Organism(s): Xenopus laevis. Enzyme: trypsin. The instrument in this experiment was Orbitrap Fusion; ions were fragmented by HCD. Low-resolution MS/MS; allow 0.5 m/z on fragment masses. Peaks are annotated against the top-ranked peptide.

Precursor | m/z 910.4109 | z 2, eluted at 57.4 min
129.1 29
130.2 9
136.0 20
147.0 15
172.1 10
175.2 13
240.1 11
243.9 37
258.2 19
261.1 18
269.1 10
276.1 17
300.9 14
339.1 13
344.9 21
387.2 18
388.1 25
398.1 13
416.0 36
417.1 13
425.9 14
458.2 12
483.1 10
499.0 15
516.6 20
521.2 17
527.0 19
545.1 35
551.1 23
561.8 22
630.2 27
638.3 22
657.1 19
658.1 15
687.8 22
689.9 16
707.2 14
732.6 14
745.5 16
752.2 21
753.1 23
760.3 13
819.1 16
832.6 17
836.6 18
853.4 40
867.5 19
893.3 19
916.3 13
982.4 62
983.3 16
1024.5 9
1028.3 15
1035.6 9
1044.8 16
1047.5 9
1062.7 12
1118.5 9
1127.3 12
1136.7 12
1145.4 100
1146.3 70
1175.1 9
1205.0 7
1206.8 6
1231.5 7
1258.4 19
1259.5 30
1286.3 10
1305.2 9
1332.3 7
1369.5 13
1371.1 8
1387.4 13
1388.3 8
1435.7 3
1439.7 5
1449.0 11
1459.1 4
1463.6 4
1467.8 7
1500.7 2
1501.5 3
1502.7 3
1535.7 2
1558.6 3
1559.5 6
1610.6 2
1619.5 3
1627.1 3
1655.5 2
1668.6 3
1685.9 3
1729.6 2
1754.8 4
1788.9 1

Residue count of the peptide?
Residues: 16.

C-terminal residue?
K, lysine.

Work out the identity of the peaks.
129.1 = y1-H2O | 136.0 = imm. Y | 147.0 = y1 | 243.9 = b3-H2O | 276.1 = y2 | 300.9 = b4-H2O | 416.0 = b5-NH3 | 417.1 = b5-NH3 13C | 545.1 = b6-NH3 | 551.1 = y4 | 638.3 = y5 | 657.1 = b7-H2O | 752.2 = y6 | 853.4 = y7 | 982.4 = y8 | 983.3 = y8 13C | 1127.3 = y9-H2O | 1145.4 = y9 | 1146.3 = y9 13C | 1258.4 = y10 | 1369.5 = y11-H2O | 1387.4 = y11 | 1388.3 = y11 13C | 1501.5 = y12 | 1502.7 = y12 13C | 1558.6 = y13 | 1655.5 = b15-H2O

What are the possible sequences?
1) GGFGNEIYETNSFQEK | 99%

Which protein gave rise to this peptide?
Thymidylate kinase (dtymk.S, A0A1L8G4G1), residues 144 to 159.

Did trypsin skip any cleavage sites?
No missed sites.

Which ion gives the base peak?
The ion at m/z 1145.4 is y9, corresponding to the last 9 residues (YETNSFQEK), charge 1+.